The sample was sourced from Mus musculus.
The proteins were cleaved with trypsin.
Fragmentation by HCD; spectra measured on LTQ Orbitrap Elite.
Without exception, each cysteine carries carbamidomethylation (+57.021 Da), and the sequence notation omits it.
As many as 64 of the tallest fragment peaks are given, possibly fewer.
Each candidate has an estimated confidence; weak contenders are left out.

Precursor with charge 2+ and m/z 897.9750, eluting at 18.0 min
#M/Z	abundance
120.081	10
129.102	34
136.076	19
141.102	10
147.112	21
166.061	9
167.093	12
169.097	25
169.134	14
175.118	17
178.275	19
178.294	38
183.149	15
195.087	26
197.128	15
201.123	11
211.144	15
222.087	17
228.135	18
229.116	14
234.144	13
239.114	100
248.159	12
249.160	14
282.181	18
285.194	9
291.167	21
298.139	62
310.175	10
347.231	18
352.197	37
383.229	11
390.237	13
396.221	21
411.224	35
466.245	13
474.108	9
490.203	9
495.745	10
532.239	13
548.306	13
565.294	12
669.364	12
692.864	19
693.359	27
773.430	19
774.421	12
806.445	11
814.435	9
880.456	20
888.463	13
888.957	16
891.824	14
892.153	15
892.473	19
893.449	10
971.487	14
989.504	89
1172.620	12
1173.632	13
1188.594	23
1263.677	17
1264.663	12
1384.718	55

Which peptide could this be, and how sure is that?
IPAEPVAQPCIASAVGSK
ID confidence: 0.99

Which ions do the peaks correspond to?
y1-H2O: 129.102
y1: 147.112
a2: 183.149
b2: 211.144
int. AVG: 228.135
y2: 234.144
b3: 282.181
y3: 291.167
int. PAE: 298.139
a4: 383.229
y4: 390.237
int. PVAQ: 396.221
b4: 411.224
y6: 548.306
int. PAEPVA: 565.294
y14++: 692.864
b8: 806.445
precursor-H2O++: 888.957
y9: 892.473
y10-H2O: 971.487
y10: 989.504
y12: 1188.594
y14: 1384.718

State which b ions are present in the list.
b2, b3, b4 and b8.